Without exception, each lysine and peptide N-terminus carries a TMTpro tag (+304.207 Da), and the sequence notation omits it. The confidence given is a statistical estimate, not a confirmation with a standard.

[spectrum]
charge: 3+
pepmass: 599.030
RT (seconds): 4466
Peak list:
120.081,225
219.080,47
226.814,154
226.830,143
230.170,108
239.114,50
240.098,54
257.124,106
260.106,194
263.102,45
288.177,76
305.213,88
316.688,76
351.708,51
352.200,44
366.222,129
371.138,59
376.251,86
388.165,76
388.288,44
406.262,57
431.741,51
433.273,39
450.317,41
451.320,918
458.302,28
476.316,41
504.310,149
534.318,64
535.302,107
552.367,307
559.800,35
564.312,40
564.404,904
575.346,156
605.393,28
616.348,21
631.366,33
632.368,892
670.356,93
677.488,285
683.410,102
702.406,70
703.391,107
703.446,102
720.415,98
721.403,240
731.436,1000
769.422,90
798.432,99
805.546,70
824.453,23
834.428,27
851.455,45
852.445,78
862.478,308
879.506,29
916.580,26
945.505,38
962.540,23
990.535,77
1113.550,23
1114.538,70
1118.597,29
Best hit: AGAAGVMQQIIK (confidence 99%)
Elemental formula: C67[13C]14H141N17[15N]4O21S; Theoretical neutral mass: 1794.0683 Da; Backbone bonds with an ion: 11 of 11; Measured neutral mass: 1794.068 Da; Order not shown by the fragments: none
Labelled peaks: b6 = 731.436, y1 = 451.320, y2 = 564.404, b5 = 632.368, b7 = 862.478, y3 = 677.488, internal MQ = 260.106, b4 = 575.346, b3 = 504.310, internal QQ = 257.124, a6 = 703.446, tag ion = 305.213, b1 = 376.251, b8 = 990.535, internal MQQ = 388.165, y4 = 805.546, a3 = 476.316, b2 = 433.273, b9 = 1118.597, y5-NH3 = 916.580, a8 = 962.540
Apparently also in the isolation window: TQVSMFDMTK [z=3] - b2 = 534.318, y2 = 552.367, y3 = 683.410, b4 = 720.415, y4 = 798.432, b5 = 851.455, y5 = 945.505, b7 = 1113.550

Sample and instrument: Digestion: trypsin. Spectrometer: Orbitrap Fusion Lumos.